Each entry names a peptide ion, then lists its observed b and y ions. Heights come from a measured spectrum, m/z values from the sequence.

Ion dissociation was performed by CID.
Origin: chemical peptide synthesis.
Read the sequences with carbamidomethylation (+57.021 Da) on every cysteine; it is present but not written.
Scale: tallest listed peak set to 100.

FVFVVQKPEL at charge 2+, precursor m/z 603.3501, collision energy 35
	m/z = 247.144, abundance = 37, label = b2
	m/z = 261.145, abundance = 1, label = y2
	m/z = 307.679, abundance = 1, label = y5^2+
	m/z = 357.213, abundance = 2, label = y6^2+
	m/z = 358.197, abundance = 36, label = y3
	m/z = 394.213, abundance = 41, label = b3
	m/z = 424.755, abundance = 1, label = b7^2+
	m/z = 473.281, abundance = 1, label = b8^2+
	m/z = 480.282, abundance = 49, label = y8^2+
	m/z = 486.292, abundance = 51, label = y4
	m/z = 493.281, abundance = 55, label = b4
	m/z = 529.816, abundance = 2, label = y9^2+
	m/z = 537.803, abundance = 27, label = b9^2+
	m/z = 592.349, abundance = 53, label = b5
	m/z = 614.351, abundance = 50, label = y5
	m/z = 713.419, abundance = 100, label = y6
	m/z = 720.408, abundance = 40, label = b6
	m/z = 812.488, abundance = 39, label = y7
	m/z = 848.503, abundance = 28, label = b7
	m/z = 945.556, abundance = 2, label = b8
	m/z = 959.556, abundance = 92, label = y8
	m/z = 1058.625, abundance = 1, label = y9
	m/z = 1074.598, abundance = 9, label = b9

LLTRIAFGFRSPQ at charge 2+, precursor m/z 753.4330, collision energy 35
	m/z = 227.175, abundance = 8, label = b2
	m/z = 244.129, abundance = 10, label = y2
	m/z = 328.223, abundance = 4, label = b3
	m/z = 331.161, abundance = 14, label = y3
	m/z = 346.180, abundance = 1, label = y6^2+
	m/z = 408.261, abundance = 1, label = b7^2+
	m/z = 436.771, abundance = 2, label = b8^2+
	m/z = 455.233, abundance = 1, label = y8^2+
	m/z = 484.324, abundance = 22, label = b4
	m/z = 487.262, abundance = 14, label = y4
	m/z = 510.305, abundance = 5, label = b9^2+
	m/z = 588.356, abundance = 100, label = b10^2+
	m/z = 589.825, abundance = 12, label = y10^2+
	m/z = 597.408, abundance = 33, label = b5
	m/z = 631.872, abundance = 74, label = b11^2+
	m/z = 634.331, abundance = 12, label = y5
	m/z = 640.349, abundance = 25, label = y11^2+
	m/z = 668.445, abundance = 21, label = b6
	m/z = 680.398, abundance = 87, label = b12^2+
	m/z = 691.352, abundance = 42, label = y6
	m/z = 696.891, abundance = 11, label = y12^2+
	m/z = 815.514, abundance = 31, label = b7
	m/z = 838.421, abundance = 39, label = y7
	m/z = 872.535, abundance = 15, label = b8
	m/z = 909.458, abundance = 60, label = y8
	m/z = 1019.604, abundance = 26, label = b9
	m/z = 1022.542, abundance = 49, label = y9
	m/z = 1175.705, abundance = 30, label = b10
	m/z = 1178.643, abundance = 4, label = y10
	m/z = 1262.737, abundance = 19, label = b11
	m/z = 1279.691, abundance = 1, label = y11
	m/z = 1359.790, abundance = 58, label = b12
	m/z = 1392.775, abundance = 1, label = y12

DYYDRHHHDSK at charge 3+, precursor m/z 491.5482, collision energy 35
	m/z = 147.113, abundance = 1, label = y1
	m/z = 175.090, abundance = 1, label = y3^2+
	m/z = 234.145, abundance = 19, label = y2
	m/z = 279.098, abundance = 2, label = b2
	m/z = 312.148, abundance = 2, label = y5^2+
	m/z = 349.172, abundance = 1, label = y3
	m/z = 425.678, abundance = 2, label = b6^2+
	m/z = 458.728, abundance = 10, label = y7^2+
	m/z = 486.231, abundance = 19, label = y4
	m/z = 516.242, abundance = 1, label = y8^2+
	m/z = 557.188, abundance = 1, label = b4
	m/z = 562.736, abundance = 2, label = b8^2+
	m/z = 597.774, abundance = 14, label = y9^2+
	m/z = 620.250, abundance = 100, label = b9^2+
	m/z = 623.290, abundance = 1, label = y5
	m/z = 663.766, abundance = 6, label = b10^2+
	m/z = 679.305, abundance = 1, label = y10^2+
	m/z = 850.348, abundance = 1, label = b6
	m/z = 987.407, abundance = 1, label = b7

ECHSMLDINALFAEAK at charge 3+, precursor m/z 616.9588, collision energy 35
	m/z = 214.073, abundance = 1, label = b3^2+
	m/z = 218.150, abundance = 7, label = y2
	m/z = 257.589, abundance = 1, label = b4^2+
	m/z = 290.081, abundance = 1, label = b2
	m/z = 339.695, abundance = 2, label = y6^2+
	m/z = 347.193, abundance = 6, label = y3
	m/z = 375.213, abundance = 2, label = y7^2+
	m/z = 379.652, abundance = 2, label = b6^2+
	m/z = 418.230, abundance = 31, label = y4
	m/z = 427.139, abundance = 1, label = b3
	m/z = 432.235, abundance = 10, label = y8^2+
	m/z = 437.165, abundance = 7, label = b7^2+
	m/z = 488.777, abundance = 13, label = y9^2+
	m/z = 493.707, abundance = 43, label = b8^2+
	m/z = 514.171, abundance = 1, label = b4
	m/z = 546.290, abundance = 5, label = y10^2+
	m/z = 550.729, abundance = 35, label = b9^2+
	m/z = 565.298, abundance = 100, label = y5
	m/z = 586.247, abundance = 94, label = b10^2+
	m/z = 602.832, abundance = 5, label = y11^2+
	m/z = 642.789, abundance = 32, label = b11^2+
	m/z = 645.212, abundance = 4, label = b5
	m/z = 668.352, abundance = 1, label = y12^2+
	m/z = 678.382, abundance = 80, label = y6
	m/z = 711.869, abundance = 1, label = y13^2+
	m/z = 716.323, abundance = 18, label = b12^2+
	m/z = 749.419, abundance = 39, label = y7
	m/z = 751.842, abundance = 8, label = b13^2+
	m/z = 758.296, abundance = 5, label = b6
	m/z = 780.398, abundance = 3, label = y14^2+
	m/z = 816.363, abundance = 19, label = b14^2+
	m/z = 851.882, abundance = 9, label = b15^2+
	m/z = 863.462, abundance = 52, label = y8
	m/z = 873.323, abundance = 21, label = b7
	m/z = 976.546, abundance = 3, label = y9
	m/z = 986.407, abundance = 12, label = b8
	m/z = 1091.573, abundance = 4, label = y10
	m/z = 1100.450, abundance = 1, label = b9
	m/z = 1171.487, abundance = 4, label = b10
	m/z = 1204.657, abundance = 1, label = y11
	m/z = 1284.571, abundance = 1, label = b11

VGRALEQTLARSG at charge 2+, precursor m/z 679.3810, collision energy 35
	m/z = 313.198, abundance = 19, label = b3
	m/z = 319.172, abundance = 6, label = y3
	m/z = 384.235, abundance = 7, label = b4
	m/z = 390.210, abundance = 13, label = y4
	m/z = 428.238, abundance = 5, label = b8^2+
	m/z = 431.225, abundance = 6, label = y8^2+
	m/z = 484.780, abundance = 4, label = b9^2+
	m/z = 497.319, abundance = 17, label = b5
	m/z = 503.294, abundance = 20, label = y5
	m/z = 520.298, abundance = 3, label = b10^2+
	m/z = 523.285, abundance = 2, label = y10^2+
	m/z = 598.349, abundance = 100, label = b11^2+
	m/z = 601.336, abundance = 13, label = y11^2+
	m/z = 604.341, abundance = 59, label = y6
	m/z = 626.362, abundance = 78, label = b6
	m/z = 629.847, abundance = 12, label = y12^2+
	m/z = 641.865, abundance = 29, label = b12^2+
	m/z = 732.400, abundance = 81, label = y7
	m/z = 754.421, abundance = 20, label = b7
	m/z = 855.468, abundance = 22, label = b8
	m/z = 861.442, abundance = 56, label = y8
	m/z = 968.552, abundance = 33, label = b9
	m/z = 974.527, abundance = 38, label = y9
	m/z = 1039.589, abundance = 32, label = b10
	m/z = 1045.564, abundance = 72, label = y10
	m/z = 1195.691, abundance = 1, label = b11
	m/z = 1201.665, abundance = 1, label = y11
	m/z = 1282.723, abundance = 1, label = b12

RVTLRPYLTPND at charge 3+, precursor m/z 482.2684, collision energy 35
	m/z = 134.045, abundance = 1, label = y1
	m/z = 248.088, abundance = 1, label = y2
	m/z = 256.177, abundance = 1, label = b2
	m/z = 313.708, abundance = 2, label = b5^2+
	m/z = 345.140, abundance = 19, label = y3
	m/z = 357.224, abundance = 1, label = b3
	m/z = 362.235, abundance = 1, label = b6^2+
	m/z = 443.767, abundance = 2, label = b7^2+
	m/z = 446.188, abundance = 5, label = y4
	m/z = 500.309, abundance = 20, label = b8^2+
	m/z = 550.832, abundance = 100, label = b9^2+
	m/z = 559.272, abundance = 1, label = y5
	m/z = 595.314, abundance = 1, label = y10^2+
	m/z = 599.359, abundance = 5, label = b10^2+
	m/z = 626.410, abundance = 1, label = b5
	m/z = 644.848, abundance = 1, label = y11^2+
	m/z = 656.380, abundance = 49, label = b11^2+
	m/z = 723.462, abundance = 1, label = b6
	m/z = 819.388, abundance = 1, label = y7
	m/z = 886.526, abundance = 1, label = b7
	m/z = 1100.657, abundance = 1, label = b9

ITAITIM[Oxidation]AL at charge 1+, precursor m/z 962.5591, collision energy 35
	m/z = 286.176, abundance = 1, label = b3
	m/z = 350.174, abundance = 9, label = y3
	m/z = 399.260, abundance = 1, label = b4
	m/z = 463.258, abundance = 11, label = y4
	m/z = 500.308, abundance = 13, label = b5
	m/z = 564.306, abundance = 16, label = y5
	m/z = 613.392, abundance = 19, label = b6
	m/z = 677.390, abundance = 9, label = y6
	m/z = 748.427, abundance = 6, label = y7
	m/z = 760.427, abundance = 26, label = b7
	m/z = 831.464, abundance = 100, label = b8
	m/z = 849.475, abundance = 10, label = y8

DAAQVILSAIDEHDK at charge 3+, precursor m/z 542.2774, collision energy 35
	m/z = 187.071, abundance = 8, label = b2
	m/z = 200.103, abundance = 1, label = y3^2+
	m/z = 258.108, abundance = 4, label = b3
	m/z = 262.140, abundance = 1, label = y2
	m/z = 264.624, abundance = 1, label = y4^2+
	m/z = 322.138, abundance = 1, label = y5^2+
	m/z = 378.680, abundance = 1, label = y6^2+
	m/z = 386.167, abundance = 2, label = b4
	m/z = 399.199, abundance = 1, label = y3
	m/z = 414.198, abundance = 1, label = y7^2+
	m/z = 457.714, abundance = 4, label = y8^2+
	m/z = 485.235, abundance = 3, label = b5
	m/z = 514.256, abundance = 7, label = y9^2+
	m/z = 528.241, abundance = 1, label = y4
	m/z = 570.798, abundance = 12, label = y10^2+
	m/z = 598.320, abundance = 1, label = b6
	m/z = 620.333, abundance = 33, label = y11^2+
	m/z = 643.268, abundance = 1, label = y5
	m/z = 682.346, abundance = 1, label = b13^2+
	m/z = 684.362, abundance = 21, label = y12^2+
	m/z = 711.404, abundance = 2, label = b7
	m/z = 719.880, abundance = 100, label = y13^2+
	m/z = 739.860, abundance = 1, label = b14^2+
	m/z = 755.399, abundance = 1, label = y14^2+
	m/z = 756.352, abundance = 1, label = y6
	m/z = 798.436, abundance = 1, label = b8
	m/z = 827.389, abundance = 1, label = y7
	m/z = 869.473, abundance = 1, label = b9
	m/z = 914.421, abundance = 1, label = y8
	m/z = 982.557, abundance = 1, label = b10
	m/z = 1027.505, abundance = 1, label = y9
	m/z = 1097.584, abundance = 1, label = b11
	m/z = 1140.589, abundance = 1, label = y10
	m/z = 1226.626, abundance = 1, label = b12
	m/z = 1239.658, abundance = 1, label = y11

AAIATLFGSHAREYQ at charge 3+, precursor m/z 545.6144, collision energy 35
	m/z = 256.166, abundance = 7, label = b3
	m/z = 310.140, abundance = 1, label = y2
	m/z = 327.203, abundance = 4, label = b4
	m/z = 402.193, abundance = 1, label = y6^2+
	m/z = 428.250, abundance = 2, label = b5
	m/z = 439.182, abundance = 1, label = y3
	m/z = 445.709, abundance = 1, label = y7^2+
	m/z = 474.220, abundance = 6, label = y8^2+
	m/z = 485.261, abundance = 1, label = b10^2+
	m/z = 520.780, abundance = 1, label = b11^2+
	m/z = 547.754, abundance = 1, label = y9^2+
	m/z = 595.283, abundance = 1, label = y4
	m/z = 598.830, abundance = 1, label = b12^2+
	m/z = 604.296, abundance = 12, label = y10^2+
	m/z = 654.820, abundance = 29, label = y11^2+
	m/z = 663.352, abundance = 1, label = b13^2+
	m/z = 666.321, abundance = 1, label = y5
	m/z = 688.403, abundance = 1, label = b7
	m/z = 690.339, abundance = 53, label = y12^2+
	m/z = 744.883, abundance = 6, label = b14^2+
	m/z = 745.424, abundance = 6, label = b8
	m/z = 746.881, abundance = 100, label = y13^2+
	m/z = 782.399, abundance = 4, label = y14^2+
	m/z = 803.379, abundance = 1, label = y6
	m/z = 832.456, abundance = 1, label = b9
	m/z = 890.411, abundance = 1, label = y7
	m/z = 947.433, abundance = 1, label = y8
	m/z = 1094.501, abundance = 1, label = y9
	m/z = 1207.585, abundance = 1, label = y10

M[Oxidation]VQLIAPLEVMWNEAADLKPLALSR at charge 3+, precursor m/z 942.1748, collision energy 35
	m/z = 280.182, abundance = 1, label = y5^2+
	m/z = 375.170, abundance = 9, label = b3
	m/z = 375.235, abundance = 9, label = y3
	m/z = 392.756, abundance = 1, label = y7^2+
	m/z = 446.272, abundance = 2, label = y4
	m/z = 449.298, abundance = 1, label = y8^2+
	m/z = 488.254, abundance = 9, label = b4
	m/z = 506.811, abundance = 2, label = y9^2+
	m/z = 542.330, abundance = 2, label = y10^2+
	m/z = 559.356, abundance = 2, label = y5
	m/z = 601.338, abundance = 12, label = b5
	m/z = 642.370, abundance = 1, label = y12^2+
	m/z = 656.409, abundance = 11, label = y6
	m/z = 672.375, abundance = 11, label = b6
	m/z = 699.391, abundance = 4, label = y13^2+
	m/z = 769.428, abundance = 1, label = b7
	m/z = 784.504, abundance = 4, label = y7
	m/z = 792.431, abundance = 7, label = y14^2+
	m/z = 882.512, abundance = 4, label = b8
	m/z = 897.588, abundance = 8, label = y8
	m/z = 907.485, abundance = 6, label = y16^2+
	m/z = 972.006, abundance = 5, label = y17^2+
	m/z = 1011.554, abundance = 2, label = b9
	m/z = 1012.615, abundance = 5, label = y9
	m/z = 1028.548, abundance = 1, label = y18^2+
	m/z = 1077.075, abundance = 69, label = y19^2+
	m/z = 1083.652, abundance = 3, label = y10
	m/z = 1085.058, abundance = 31, label = b19^2+
	m/z = 1110.623, abundance = 2, label = b10
	m/z = 1112.593, abundance = 100, label = y20^2+
	m/z = 1133.584, abundance = 2, label = b20^2+
	m/z = 1154.689, abundance = 4, label = y11
	m/z = 1169.135, abundance = 53, label = y21^2+
	m/z = 1225.645, abundance = 35, label = b22^2+
	m/z = 1225.677, abundance = 35, label = y22^2+
	m/z = 1241.663, abundance = 2, label = b11
	m/z = 1283.732, abundance = 2, label = y12
	m/z = 1289.707, abundance = 25, label = y23^2+
	m/z = 1325.703, abundance = 2, label = b24^2+
	m/z = 1339.241, abundance = 3, label = y24^2+
	m/z = 1397.775, abundance = 2, label = y13
	m/z = 1427.743, abundance = 2, label = b12
	m/z = 1541.786, abundance = 1, label = b13
	m/z = 1583.854, abundance = 1, label = y14
	m/z = 1813.963, abundance = 1, label = y16

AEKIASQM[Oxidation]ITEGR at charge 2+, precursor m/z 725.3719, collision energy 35
	m/z = 232.140, abundance = 8, label = y2
	m/z = 329.182, abundance = 6, label = b3
	m/z = 361.183, abundance = 7, label = y3
	m/z = 438.218, abundance = 11, label = b8^2+
	m/z = 442.266, abundance = 41, label = b4
	m/z = 462.231, abundance = 20, label = y4
	m/z = 469.224, abundance = 4, label = y8^2+
	m/z = 504.743, abundance = 3, label = y9^2+
	m/z = 513.303, abundance = 19, label = b5
	m/z = 545.284, abundance = 2, label = b10^2+
	m/z = 561.285, abundance = 10, label = y10^2+
	m/z = 575.315, abundance = 13, label = y5
	m/z = 600.335, abundance = 9, label = b6
	m/z = 625.332, abundance = 55, label = y11^2+
	m/z = 638.316, abundance = 7, label = b12^2+
	m/z = 722.350, abundance = 1, label = y6
	m/z = 850.409, abundance = 10, label = y7
	m/z = 875.429, abundance = 4, label = b8
	m/z = 937.441, abundance = 46, label = y8
	m/z = 988.513, abundance = 16, label = b9
	m/z = 1008.478, abundance = 100, label = y9
	m/z = 1089.561, abundance = 7, label = b10
	m/z = 1121.562, abundance = 30, label = y10
	m/z = 1218.604, abundance = 9, label = b11
	m/z = 1249.657, abundance = 1, label = y11
	m/z = 1275.625, abundance = 4, label = b12

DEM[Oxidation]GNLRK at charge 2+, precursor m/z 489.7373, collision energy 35
	m/z = 147.113, abundance = 2, label = y1
	m/z = 245.077, abundance = 9, label = b2
	m/z = 265.674, abundance = 1, label = y4^2+
	m/z = 294.185, abundance = 1, label = y5^2+
	m/z = 303.214, abundance = 9, label = y2
	m/z = 367.703, abundance = 61, label = y6^2+
	m/z = 392.112, abundance = 14, label = b3
	m/z = 416.298, abundance = 8, label = y3
	m/z = 416.685, abundance = 6, label = b7^2+
	m/z = 432.224, abundance = 100, label = y7^2+
	m/z = 449.134, abundance = 29, label = b4
	m/z = 530.341, abundance = 8, label = y4
	m/z = 563.177, abundance = 1, label = b5
	m/z = 587.362, abundance = 31, label = y5
	m/z = 676.261, abundance = 5, label = b6
	m/z = 734.398, abundance = 11, label = y6
	m/z = 832.362, abundance = 12, label = b7